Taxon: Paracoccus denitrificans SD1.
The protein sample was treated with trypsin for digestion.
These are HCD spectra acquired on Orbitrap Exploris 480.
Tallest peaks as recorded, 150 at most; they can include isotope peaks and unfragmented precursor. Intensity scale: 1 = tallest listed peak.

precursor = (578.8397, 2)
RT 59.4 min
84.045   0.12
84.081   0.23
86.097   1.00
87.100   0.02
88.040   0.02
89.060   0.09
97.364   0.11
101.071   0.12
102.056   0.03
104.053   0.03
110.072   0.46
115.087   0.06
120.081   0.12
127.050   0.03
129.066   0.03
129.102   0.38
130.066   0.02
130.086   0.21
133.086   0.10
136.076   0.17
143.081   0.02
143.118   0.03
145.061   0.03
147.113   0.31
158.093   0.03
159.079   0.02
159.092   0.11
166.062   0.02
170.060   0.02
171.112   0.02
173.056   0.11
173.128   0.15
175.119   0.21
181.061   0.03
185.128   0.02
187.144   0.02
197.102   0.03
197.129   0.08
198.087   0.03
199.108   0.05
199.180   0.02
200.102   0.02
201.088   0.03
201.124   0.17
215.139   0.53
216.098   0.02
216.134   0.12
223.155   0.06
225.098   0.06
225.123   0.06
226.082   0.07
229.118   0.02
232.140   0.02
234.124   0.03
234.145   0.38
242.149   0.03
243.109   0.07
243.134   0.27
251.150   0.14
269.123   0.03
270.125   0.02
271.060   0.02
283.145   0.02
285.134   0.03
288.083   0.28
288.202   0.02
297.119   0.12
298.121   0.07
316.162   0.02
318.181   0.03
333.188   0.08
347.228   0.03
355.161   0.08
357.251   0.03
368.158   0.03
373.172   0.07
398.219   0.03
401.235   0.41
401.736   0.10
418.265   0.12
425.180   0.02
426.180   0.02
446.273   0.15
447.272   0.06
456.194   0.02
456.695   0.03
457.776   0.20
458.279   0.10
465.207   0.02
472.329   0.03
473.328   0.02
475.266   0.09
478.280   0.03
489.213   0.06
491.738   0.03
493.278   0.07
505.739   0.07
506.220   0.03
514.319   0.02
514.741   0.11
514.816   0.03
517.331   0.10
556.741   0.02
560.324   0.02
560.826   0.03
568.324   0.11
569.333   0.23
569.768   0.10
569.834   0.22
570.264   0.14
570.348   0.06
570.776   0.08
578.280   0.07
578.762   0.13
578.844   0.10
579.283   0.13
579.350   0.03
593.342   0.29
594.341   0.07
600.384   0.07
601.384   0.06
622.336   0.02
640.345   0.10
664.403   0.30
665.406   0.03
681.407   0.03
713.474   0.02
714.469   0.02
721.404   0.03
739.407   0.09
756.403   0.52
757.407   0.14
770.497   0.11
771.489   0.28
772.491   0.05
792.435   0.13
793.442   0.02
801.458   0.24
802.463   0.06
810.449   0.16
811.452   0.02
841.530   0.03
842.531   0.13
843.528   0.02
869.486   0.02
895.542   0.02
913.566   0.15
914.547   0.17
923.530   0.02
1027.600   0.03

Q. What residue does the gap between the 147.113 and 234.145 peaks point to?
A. A gap of 87.032 fits serine (S), residue mass 87.032.

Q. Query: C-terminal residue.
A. Lysine (K)

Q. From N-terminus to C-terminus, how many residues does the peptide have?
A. 10 residues in total.

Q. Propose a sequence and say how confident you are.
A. EILHFVALSK
Confidence: 99%

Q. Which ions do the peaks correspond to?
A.
immonium E-H2O 84.045
immonium K-NH3 84.081
immonium L/I 86.097
immonium L/I isotope 87.100
a1 102.056
immonium H 110.072
immonium F 120.081
y1-H2O 129.102
y1-NH3 130.086
internal VA-CO 143.118
y1 147.113
internal VA 171.112
internal LS-CO 173.128
internal AL 185.128
internal LS 201.124
a2 215.139
y2-H2O 216.134
internal LH-CO 223.155
b2-H2O 225.123
y2 234.145
b2 243.134
internal LH 251.150
internal HF 285.134
internal FVA 318.181
y3 347.228
internal LHF 398.219
y7++ 401.235
y7++ isotope 401.736
y4 418.265
y8++ 457.776
y8++ isotope 458.279
b4-H2O 475.266
b4 493.278
y9++ 514.319
y5 517.331
precursor++ 578.844
precursor++ isotope 579.350
b5-H2O 622.336
b5 640.345
y6 664.403
y6 isotope 665.406
b6-H2O 721.404
b6 739.407
b7-H2O 792.435
b7-H2O isotope 793.442
y7 801.458
y7 isotope 802.463
b7 810.449
b7 isotope 811.452
a8 895.542
y8 914.547
b8 923.530

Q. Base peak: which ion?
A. m/z 86.097 is labelled immonium L/I, which refers to the immonium ion of leucine or isoleucine.

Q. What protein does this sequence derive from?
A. Dihydrodipicolinate synthase (Pden_4867, A1BBN3), residues 219 to 228.